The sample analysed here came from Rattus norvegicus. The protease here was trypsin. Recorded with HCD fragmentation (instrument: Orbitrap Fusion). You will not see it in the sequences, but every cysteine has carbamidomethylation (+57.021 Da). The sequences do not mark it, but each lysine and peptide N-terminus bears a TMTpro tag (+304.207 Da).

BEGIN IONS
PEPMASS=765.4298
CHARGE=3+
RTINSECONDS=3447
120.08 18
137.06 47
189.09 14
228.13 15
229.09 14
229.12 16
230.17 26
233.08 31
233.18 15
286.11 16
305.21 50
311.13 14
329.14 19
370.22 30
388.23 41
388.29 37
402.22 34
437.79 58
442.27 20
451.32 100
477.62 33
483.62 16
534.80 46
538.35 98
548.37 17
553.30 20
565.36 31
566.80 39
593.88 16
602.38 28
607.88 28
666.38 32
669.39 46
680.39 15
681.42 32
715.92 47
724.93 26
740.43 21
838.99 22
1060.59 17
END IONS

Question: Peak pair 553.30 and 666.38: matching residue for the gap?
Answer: Gap of 113.08 observed, consistent with residue mass 113.08 for leucine or isoleucine (L/I).

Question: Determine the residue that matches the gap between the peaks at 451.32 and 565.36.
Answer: A residue mass of 114.04, that of asparagine (N), matches the observed gap of 114.04.

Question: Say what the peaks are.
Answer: y1 (451.32); y2 (565.36); y3 (680.39); b2 (553.30); b3 (666.38); b4++ (402.22); b7++ (566.80); b3-CH4SO (602.38); tag ion (305.21)

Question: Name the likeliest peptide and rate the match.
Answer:
* TM(+15.99)LHLTDIQLQDNK (prob. 0.99)

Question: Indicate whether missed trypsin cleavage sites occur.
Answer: There are none.